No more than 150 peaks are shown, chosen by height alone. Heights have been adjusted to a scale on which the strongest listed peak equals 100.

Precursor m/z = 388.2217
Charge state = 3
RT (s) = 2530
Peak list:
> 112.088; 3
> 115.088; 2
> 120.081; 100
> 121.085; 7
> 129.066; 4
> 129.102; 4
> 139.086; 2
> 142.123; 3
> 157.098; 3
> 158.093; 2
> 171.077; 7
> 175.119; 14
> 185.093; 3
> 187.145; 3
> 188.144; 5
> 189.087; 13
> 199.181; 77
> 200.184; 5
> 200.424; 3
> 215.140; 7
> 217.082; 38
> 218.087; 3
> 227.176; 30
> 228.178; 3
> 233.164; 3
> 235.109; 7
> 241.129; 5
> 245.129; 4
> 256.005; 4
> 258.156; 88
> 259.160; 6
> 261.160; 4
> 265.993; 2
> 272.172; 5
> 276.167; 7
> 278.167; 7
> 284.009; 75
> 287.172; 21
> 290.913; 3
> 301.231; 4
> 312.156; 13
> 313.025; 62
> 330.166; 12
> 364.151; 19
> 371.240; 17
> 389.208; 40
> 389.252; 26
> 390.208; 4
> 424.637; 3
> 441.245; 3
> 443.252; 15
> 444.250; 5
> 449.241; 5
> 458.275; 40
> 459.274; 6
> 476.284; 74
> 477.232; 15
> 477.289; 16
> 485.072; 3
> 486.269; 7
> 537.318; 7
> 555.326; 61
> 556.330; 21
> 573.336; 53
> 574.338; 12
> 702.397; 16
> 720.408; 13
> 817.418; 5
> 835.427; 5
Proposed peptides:
1. IITDFPSLTR (99%)
Modifications: none
Formula: C53H87N13O16
Calculated monoisotopic mass: 1161.6394 Da
Intensity explained: 74%
Backbone bonds with an ion: 7 of 9
Protein match: MANSC domain-containing protein 1 (MANSC1, Q9H8J5)
Residues: 119-128
Species: Homo sapiens
Assignments:
Imm-R-NH3	112.088
Imm-F	120.081
Imm-F M+1	121.085
PS-CO internal	157.098
y1-NH3	158.093
y1	175.119
PS internal	185.093
IT-CO internal	187.145
TD-CO internal	189.087
a2	199.181
a2 M+1	200.184
IT internal	215.140
TD internal	217.082
TD internal M+1	218.087
b2	227.176
b2 M+1	228.178
FP internal	245.129
y2-H2O	258.156
y2-H2O M+1	259.160
y2	276.167
y5-H2O^2	278.167
y5^2	287.172
ITD-H2O internal	312.156
ITD internal	330.166
TDF internal	364.151
y3-H2O	371.240
b4	443.252
y4-H2O	458.275
y4-H2O M+1	459.274
y4	476.284
ITDF internal	477.232
y4 M+1	477.289
y5-H2O	555.326
y5-H2O M+1	556.330
y5	573.336
y5 M+1	574.338
y6-H2O	702.397
y6	720.408
y7-H2O	817.418
y7	835.427

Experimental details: Taxonomy: Homo sapiens. The protein sample was treated with trypsin for digestion. Fragmentation by HCD.